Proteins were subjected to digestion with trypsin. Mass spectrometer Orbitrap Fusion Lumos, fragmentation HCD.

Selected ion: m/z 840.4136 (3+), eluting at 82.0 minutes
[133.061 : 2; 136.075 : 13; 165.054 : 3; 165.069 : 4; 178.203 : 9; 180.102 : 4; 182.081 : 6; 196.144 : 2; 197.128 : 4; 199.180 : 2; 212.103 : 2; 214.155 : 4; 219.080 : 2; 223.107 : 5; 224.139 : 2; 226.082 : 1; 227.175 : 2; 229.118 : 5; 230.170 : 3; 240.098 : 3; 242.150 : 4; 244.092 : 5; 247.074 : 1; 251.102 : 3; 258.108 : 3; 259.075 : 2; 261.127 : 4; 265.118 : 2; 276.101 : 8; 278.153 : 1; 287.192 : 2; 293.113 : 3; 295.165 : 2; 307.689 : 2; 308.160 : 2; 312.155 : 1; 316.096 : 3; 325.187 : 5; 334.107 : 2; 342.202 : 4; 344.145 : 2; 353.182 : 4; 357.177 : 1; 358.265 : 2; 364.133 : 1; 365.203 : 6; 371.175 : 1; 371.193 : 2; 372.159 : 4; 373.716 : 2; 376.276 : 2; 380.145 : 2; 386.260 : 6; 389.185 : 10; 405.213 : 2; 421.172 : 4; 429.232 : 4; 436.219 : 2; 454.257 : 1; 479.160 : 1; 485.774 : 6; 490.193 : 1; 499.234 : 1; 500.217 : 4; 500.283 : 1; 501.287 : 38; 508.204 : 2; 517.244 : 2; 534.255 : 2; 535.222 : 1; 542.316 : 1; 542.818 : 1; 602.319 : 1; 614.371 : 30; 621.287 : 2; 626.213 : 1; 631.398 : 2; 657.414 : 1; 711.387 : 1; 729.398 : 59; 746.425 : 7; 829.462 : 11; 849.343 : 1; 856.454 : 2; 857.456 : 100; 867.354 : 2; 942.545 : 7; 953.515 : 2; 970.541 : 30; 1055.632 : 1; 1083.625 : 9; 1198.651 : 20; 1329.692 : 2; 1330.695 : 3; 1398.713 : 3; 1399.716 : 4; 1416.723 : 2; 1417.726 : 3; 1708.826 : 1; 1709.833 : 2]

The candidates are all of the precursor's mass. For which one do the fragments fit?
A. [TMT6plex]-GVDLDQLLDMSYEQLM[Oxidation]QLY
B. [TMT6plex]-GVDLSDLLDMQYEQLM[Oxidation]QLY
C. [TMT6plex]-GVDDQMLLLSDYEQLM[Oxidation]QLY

A ([TMT6plex]-GVDLDQLLDMSYEQLM[Oxidation]QLY).

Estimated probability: 0.99
Fragment matches: 857.456 (b6) | 729.398 (b5) | 501.287 (b3) | 614.371 (b4) | 970.541 (b7) | 1198.651 (b9) | 136.075 (imm Y) | 829.462 (a6) | 389.185 (internal QLM[Oxidation]) | 1083.625 (b8) | 276.101 (internal M[Oxidation]Q) | 942.545 (a7) | 386.260 (b2) | 182.081 (y1) | 244.092 (internal DQ) | 223.107 (internal SY-CO) | 229.118 (internal DL) | 1399.716 (b11-H2O 13C) | 214.155 (internal QL-CO) | 353.182 (internal EQL-H2O) | 242.150 (internal QL) | 261.127 (internal LM[Oxidation]) | 421.172 (internal YEQ) | 342.202 (internal LLD) | 1398.713 (b11-H2O) | 240.098 (internal EQ-H2O) | 316.096 (internal DMS-H2O) | 293.113 (internal YE) | 258.108 (internal EQ) | 230.170 (intact tag) | 251.102 (internal SY) | 1330.695 (b10 13C) | 1417.726 (b11 13C) | 953.515 (b7-NH3) | 1416.723 (b11) | 1329.692 (b10) | 219.080 (internal MS) | 508.204 (internal SYEQ) | 295.165 (y2) | 405.213 (y3-H2O) | 380.145 (internal SYE) | 287.192 (b1) | 199.180 (internal LL-CO) | 358.265 (a2) | 334.107 (internal DMS) | 371.193 (internal EQL) | 517.244 (internal QLM[Oxidation]Q) | 227.175 (internal LL) | 534.255 (internal YEQL) | 265.118 (internal YE-CO) | 1709.833 (b13 13C) | 344.145 (internal DLD) | 357.177 (internal LDQ) | 1055.632 (a8) | 247.074 (internal DM) | 711.387 (b5-H2O) | 1708.826 (b13)